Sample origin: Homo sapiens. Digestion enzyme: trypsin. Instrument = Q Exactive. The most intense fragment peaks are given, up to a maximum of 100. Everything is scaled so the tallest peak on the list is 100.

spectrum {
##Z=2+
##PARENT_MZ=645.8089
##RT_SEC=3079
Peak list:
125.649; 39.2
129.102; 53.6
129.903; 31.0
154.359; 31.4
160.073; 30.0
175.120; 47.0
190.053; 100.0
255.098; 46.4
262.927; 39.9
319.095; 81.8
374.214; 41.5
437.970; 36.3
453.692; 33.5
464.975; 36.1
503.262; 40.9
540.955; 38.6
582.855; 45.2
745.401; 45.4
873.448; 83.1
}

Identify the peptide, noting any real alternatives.
1. (+42.01)-M(+15.99)EVQK(+114.04)EAQR (99%)

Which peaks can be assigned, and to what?
b1 = 190.053; y6 = 873.448; b2 = 319.095; y1 = 175.120; b2-CH4SO = 255.098; y5 = 745.401; y3 = 374.214; y4 = 503.262

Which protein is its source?
Immediate early response gene 2 protein (IER2, Q9BTL4), residues 1 to 9.

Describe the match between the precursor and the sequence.
Taking 645.8090 as the calculated m/z, the error equals -0.1 ppm.